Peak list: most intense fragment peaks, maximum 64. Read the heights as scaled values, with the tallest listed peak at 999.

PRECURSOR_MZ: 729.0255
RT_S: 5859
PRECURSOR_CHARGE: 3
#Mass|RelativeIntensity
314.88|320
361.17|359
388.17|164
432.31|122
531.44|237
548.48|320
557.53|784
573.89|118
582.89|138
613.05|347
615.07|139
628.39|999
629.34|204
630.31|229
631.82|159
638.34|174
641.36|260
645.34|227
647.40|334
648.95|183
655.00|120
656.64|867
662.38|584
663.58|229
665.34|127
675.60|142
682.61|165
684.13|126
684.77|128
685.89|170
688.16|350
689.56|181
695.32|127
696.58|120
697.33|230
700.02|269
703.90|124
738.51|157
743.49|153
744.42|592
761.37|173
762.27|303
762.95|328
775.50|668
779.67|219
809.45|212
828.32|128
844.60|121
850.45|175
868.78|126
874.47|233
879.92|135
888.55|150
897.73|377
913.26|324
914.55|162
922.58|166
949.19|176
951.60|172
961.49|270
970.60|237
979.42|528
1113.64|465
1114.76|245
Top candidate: DLYGNVVLSGGSTM[+15.9949]FPGIADR [0.99]
Modifications: oxidation on M14
Chemical formula: C95H149N25O32S
Calculated monoisotopic mass: 2184.0521 Da
Precursor mass error: +1.2 ppm
Intensity explained: 47%
Observed mass: 2184.055 Da
Peak annotations: 628.39: y6; 656.64: y13²⁺; 775.50: y7; 744.42: b7-NH3; 662.38: b6; 979.42: y19²⁺; 897.73: y18²⁺; 361.17: y3; 613.05: y12²⁺; 913.26: b18²⁺; 314.88: y6²⁺; 762.27: y15²⁺; 961.49: b9; 531.44: y5; 874.47: b8; 645.34: b6-NH3; 779.67: b15²⁺; 629.34: y6 M+1; 761.37: b7; 922.58: y8

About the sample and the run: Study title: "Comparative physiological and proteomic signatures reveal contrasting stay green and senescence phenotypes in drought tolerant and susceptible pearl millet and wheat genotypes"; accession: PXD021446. Species listed for the study: Triticum aestivum and [Pennisetum] glaucum subsp. monodii. Comparative physiological and proteomic study of drought stress responses in drought-tolerant and susceptible genotypes of pearl millet (843-22B, ICTP8203) and wheat (White Fife, TRI 5630). Roots, leaves and seeds were collected from well-watered control and drought-stressed plants with four biological replicates per condition to define stay-green and senescence proteome signatures. Experimental condition: extract: total protein, SDS-PAGE pre-fractionated, in-gel tryptic digest. Proteolysis was carried out with trypsin. The measurements used LTQ Orbitrap Elite as the mass spectrometer and CID for fragmentation. Fragment tolerance: 0.5 m/z.